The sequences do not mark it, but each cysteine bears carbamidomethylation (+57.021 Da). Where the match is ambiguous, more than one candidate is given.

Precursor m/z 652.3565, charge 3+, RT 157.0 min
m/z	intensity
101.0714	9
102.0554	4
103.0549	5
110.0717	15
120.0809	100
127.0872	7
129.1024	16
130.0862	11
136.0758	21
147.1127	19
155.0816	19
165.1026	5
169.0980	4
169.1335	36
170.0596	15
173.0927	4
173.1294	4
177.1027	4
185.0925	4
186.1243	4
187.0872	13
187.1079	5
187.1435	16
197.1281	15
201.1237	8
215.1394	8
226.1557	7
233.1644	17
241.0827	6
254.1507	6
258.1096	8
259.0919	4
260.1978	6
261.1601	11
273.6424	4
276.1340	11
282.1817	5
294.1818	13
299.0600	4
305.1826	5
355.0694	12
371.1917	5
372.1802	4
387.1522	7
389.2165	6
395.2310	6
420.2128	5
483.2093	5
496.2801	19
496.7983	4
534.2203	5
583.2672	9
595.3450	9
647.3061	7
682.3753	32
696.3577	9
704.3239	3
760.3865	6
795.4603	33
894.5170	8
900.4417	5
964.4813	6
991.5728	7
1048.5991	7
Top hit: IFQEEIFGPVLSVTTFK
P(correct): 99%
Theoretical neutral mass: 1954.0452 Da | Bond coverage: 14 of 16 | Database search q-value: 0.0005 | Neutral mass: 1954.048 Da | Stretches of unproven order: I1-F2
Peak identities: 147.11 is y1, 294.18 is y2, 395.23 is y3, 496.28 is y4, 595.35 is y5, 682.38 is y6, 795.46 is y7, 894.52 is y8, 991.57 is y9, 1048.60 is y10, 261.16 is b2, 389.22 is b3, 647.31 is b5, 760.39 is b6, 964.48 is b8, 129.10 is y1-H2O, 130.09 is y1-NH3, 233.16 is a2, 127.09 is int(GP-CO), 155.08 is int(GP), 169.10 is int(SV-H2O), 169.13 is int(PV-CO), 173.13 is int(LS-CO), 187.11 is int(SV), 197.13 is int(PV), 201.12 is int(LS), 241.08 is int(EE-H2O), 254.15 is int(GPV), 258.11 is int(QE), 259.09 is int(EE), 276.13 is int(FQ), 387.15 is int(QEE), 534.22 is int(FQEE), 101.07 is immonium Q, 102.06 is immonium E, 120.08 is immonium F

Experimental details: Digestion: trypsin. Fragmentation: HCD; instrument: Q Exactive.